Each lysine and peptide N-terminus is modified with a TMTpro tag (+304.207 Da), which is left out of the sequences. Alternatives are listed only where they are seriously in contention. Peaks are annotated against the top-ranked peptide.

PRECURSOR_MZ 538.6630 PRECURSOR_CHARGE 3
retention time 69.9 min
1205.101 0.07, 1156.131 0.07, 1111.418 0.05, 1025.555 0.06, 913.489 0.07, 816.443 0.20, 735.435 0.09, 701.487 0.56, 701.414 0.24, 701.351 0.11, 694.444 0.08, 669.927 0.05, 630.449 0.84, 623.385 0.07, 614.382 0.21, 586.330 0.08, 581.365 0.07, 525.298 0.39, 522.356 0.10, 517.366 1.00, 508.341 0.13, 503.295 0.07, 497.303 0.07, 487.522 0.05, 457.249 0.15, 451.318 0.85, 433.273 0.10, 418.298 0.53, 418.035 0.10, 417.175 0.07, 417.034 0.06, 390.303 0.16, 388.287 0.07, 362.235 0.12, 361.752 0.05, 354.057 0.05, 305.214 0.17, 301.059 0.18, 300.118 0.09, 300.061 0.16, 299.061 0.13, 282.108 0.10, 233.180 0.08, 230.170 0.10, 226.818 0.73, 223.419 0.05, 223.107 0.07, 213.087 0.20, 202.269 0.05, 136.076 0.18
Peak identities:
  451.318 y1 +K
  614.382 y2 +Y
  701.414 y3 +S
  816.443 y4 +D
  913.489 y5 +P
  457.249 y5(2+)
  418.298 b1 +I
  517.366 b2 +V
  630.449 b3 +I
  701.487 b4 +A
  390.303 a1
  213.087 int PD
  282.108 int PDS-18
  300.118 int PDS
  136.076 imm(Y)
  305.214 intact tag
Peptide matches:
- IVIAPDSYK	near certain, 99%
Modifications: only the fixed ones; Molecular formula: C63[13C]14H126N12[15N]4O20; Monoisotopic mass: 1612.9685 Da; Intensity explained: 60%; Backbone bonds with an ion: 8 of 8; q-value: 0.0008

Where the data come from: Digestion: trypsin. Data were collected on Orbitrap Fusion Lumos.